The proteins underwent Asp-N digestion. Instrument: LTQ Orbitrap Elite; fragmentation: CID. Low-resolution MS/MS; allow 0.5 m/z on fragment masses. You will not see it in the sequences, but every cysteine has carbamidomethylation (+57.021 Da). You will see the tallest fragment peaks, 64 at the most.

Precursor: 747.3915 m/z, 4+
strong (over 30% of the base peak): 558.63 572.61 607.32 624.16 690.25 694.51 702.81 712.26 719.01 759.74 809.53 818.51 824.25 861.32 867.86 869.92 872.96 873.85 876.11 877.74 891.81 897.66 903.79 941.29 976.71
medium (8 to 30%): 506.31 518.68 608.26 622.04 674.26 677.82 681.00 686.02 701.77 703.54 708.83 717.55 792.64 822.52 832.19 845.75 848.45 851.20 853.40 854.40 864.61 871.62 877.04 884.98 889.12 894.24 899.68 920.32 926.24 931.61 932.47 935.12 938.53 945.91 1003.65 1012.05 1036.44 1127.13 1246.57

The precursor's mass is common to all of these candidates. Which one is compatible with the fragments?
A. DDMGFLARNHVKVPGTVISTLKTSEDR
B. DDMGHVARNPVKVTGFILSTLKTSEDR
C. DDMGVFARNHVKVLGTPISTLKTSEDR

C, which is DDMGVFARNHVKVLGTPISTLKTSEDR. How many b and y ions does each candidate match? 11 for A, 10 for B and 18 for C.

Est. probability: 99%
Annotation: 506.31 is y4 | 607.32 is y5 | 608.26 is y5 iso1 | 622.04 is b11++ | 686.02 is b12++ | 702.81 is y13++ | 759.74 is y14++ | 848.45 is y7 | 872.96 is y16++ | 876.11 is y24+++ | 1036.44 is y9 | 1246.57 is y11